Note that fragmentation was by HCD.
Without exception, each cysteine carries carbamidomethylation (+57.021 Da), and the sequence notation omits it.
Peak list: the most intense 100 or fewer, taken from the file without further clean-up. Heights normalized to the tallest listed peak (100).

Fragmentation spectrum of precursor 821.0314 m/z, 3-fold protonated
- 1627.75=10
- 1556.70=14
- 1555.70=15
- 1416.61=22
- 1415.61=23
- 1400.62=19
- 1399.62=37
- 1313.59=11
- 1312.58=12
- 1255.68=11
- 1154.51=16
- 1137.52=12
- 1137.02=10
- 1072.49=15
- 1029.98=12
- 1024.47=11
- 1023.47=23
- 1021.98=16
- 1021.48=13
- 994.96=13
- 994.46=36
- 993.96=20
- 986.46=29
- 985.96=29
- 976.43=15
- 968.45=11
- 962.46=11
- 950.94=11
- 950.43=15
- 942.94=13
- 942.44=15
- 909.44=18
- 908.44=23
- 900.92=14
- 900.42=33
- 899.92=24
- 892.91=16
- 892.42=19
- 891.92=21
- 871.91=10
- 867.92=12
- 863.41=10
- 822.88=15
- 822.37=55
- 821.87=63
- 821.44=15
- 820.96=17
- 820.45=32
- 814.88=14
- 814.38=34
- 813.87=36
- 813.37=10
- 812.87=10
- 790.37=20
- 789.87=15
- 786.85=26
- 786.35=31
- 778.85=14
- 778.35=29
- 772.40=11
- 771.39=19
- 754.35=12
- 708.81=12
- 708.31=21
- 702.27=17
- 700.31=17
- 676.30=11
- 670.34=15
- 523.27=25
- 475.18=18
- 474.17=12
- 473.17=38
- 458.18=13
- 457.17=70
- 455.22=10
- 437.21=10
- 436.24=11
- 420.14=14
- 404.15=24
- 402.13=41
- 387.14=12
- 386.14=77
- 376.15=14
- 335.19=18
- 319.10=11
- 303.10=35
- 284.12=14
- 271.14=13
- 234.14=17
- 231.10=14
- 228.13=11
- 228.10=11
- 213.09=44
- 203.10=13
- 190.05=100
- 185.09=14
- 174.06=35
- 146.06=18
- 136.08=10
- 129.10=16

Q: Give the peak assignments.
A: 234.14: y2, 335.19: y3, 436.24: y4, 523.27: y5, 670.34: y6, 771.39: y7, 908.44: y8, 1023.47: y9, 1154.51: y10, 1312.58: y12, 1399.62: y13, 700.31: y13²⁺, 1555.70: y15, 778.35: y15²⁺, 813.87: y16²⁺, 863.41: y17²⁺, 891.92: y18²⁺, 942.44: y19²⁺, 985.96: y20²⁺, 1021.48: y21²⁺, 190.05: b1, 319.10: b2, 420.14: b3, 129.10: y1-H2O, 754.35: y7-NH3, 402.13: b3-H2O, 473.17: b4-H2O, 185.09: int(TT-H2O), 203.10: int(TT), 213.09: int(ET-H2O), 228.13: int(GVA), 231.10: int(ET), 474.17: b4-H2O iso1, 772.40: y7 iso1, 778.85: y15²⁺ iso1, 814.38: y16²⁺ iso1, 814.88: y16²⁺ iso2, 892.42: y18²⁺ iso1, 909.44: y8 iso1, 942.94: y19²⁺ iso1, 986.46: y20²⁺ iso1, 1021.98: y21²⁺ iso1, 1024.47: y9 iso1, 1313.59: y12 iso1, 1400.62: y13 iso1, 1556.70: y15 iso1

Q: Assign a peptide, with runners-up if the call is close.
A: [Acetyl]-M[Oxidation]ETASTGVAGVSSAMDHTFSTTSK
ID confidence: 98%